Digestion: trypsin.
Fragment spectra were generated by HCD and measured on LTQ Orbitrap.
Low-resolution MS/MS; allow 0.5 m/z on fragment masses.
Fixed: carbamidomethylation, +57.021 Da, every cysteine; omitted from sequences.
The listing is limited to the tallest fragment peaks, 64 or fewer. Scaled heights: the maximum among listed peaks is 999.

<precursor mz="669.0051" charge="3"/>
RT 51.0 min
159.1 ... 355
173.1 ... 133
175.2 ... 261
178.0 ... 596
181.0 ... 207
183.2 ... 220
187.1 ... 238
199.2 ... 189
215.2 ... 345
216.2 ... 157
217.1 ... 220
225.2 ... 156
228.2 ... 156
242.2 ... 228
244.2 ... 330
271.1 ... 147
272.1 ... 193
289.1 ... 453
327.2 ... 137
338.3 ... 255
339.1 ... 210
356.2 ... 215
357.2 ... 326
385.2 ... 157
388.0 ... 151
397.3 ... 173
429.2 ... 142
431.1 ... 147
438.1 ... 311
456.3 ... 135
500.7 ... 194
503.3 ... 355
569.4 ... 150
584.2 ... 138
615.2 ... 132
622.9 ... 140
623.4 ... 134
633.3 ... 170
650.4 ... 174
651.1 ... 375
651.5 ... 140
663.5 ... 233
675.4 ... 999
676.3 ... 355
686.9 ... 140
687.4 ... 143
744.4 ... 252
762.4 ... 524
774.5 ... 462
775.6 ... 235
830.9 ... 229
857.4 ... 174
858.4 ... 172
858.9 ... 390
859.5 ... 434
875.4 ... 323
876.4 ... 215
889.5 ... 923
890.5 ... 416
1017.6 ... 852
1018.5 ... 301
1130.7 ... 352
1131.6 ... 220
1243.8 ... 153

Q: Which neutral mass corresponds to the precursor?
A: Neutral mass: 2003.993 Da; formula: (m/z − 1.00728) × 3.

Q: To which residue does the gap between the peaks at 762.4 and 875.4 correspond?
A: It works out to 113.0, which fits leucine or isoleucine (L/I) (residue mass 113.1).

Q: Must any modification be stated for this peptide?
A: No, nothing to report.

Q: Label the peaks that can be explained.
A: y1+ = 175.2, b2-H2O+ = 271.1, b2-NH3+ = 272.1, b2+ = 289.1, y6++ = 338.3, y7++ = 388.0, y4+ = 503.3, b6-H2O+ = 615.2, b6+ = 633.3, y6+ = 675.4, y6+ isotope = 676.3, y12++ = 686.9, b7-H2O+ = 744.4, b7+ = 762.4, y7+ = 774.5, y7+ isotope = 775.6, y15++ = 830.9, b8-H2O+ = 857.4, y16++ = 858.9, b8+ = 875.4, b8+ isotope = 876.4, y8+ = 889.5, y8+ isotope = 890.5, y9+ = 1017.6, y9+ isotope = 1018.5, y10+ = 1130.7, y10+ isotope = 1131.6, y11+ = 1243.8

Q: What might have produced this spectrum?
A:
1. CQGSTVELLQDVGDVTKR (99%)

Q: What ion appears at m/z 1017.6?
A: m/z 1017.6 = y9+; the last 9 residues (QDVGDVTKR), charge 1+.

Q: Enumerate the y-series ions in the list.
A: y1, y4, y6, y7, y8, y9, y10, y11, y12, y15 and y16.

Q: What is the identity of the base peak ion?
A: The peak at m/z 675.4 is y6+: the last 6 residues (GDVTKR), charge 1+.